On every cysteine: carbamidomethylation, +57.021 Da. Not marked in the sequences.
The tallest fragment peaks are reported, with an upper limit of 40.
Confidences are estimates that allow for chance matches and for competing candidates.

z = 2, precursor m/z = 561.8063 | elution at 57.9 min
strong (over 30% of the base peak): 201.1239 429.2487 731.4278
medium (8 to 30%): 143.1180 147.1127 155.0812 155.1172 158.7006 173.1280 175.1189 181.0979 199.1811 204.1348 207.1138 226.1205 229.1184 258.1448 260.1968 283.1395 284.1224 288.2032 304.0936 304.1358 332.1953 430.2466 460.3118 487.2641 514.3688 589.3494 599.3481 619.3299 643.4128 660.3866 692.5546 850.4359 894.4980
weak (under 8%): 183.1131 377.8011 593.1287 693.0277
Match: DLYAAESIIK (near certain)
PTMs: none | Backbone bonds with an ion: 7 of 9 | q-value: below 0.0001 | Species: Bos taurus | Order not fixed by the main ion series: D1-L2, S7-I8
Ion assignments:
201.1239 → a2
731.4278 → y7
229.1184 → b2
147.1127 → y1
660.3866 → y6
894.4980 → y8
260.1968 → y2
460.3118 → y4
589.3494 → y5

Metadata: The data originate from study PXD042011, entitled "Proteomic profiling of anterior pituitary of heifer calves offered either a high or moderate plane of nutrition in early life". Sample species: Bos taurus. Sample details: material: anterior pituitary; time: 21 weeks of age. Digestion was done with trypsin. Instrument: Q Exactive HF, HCD.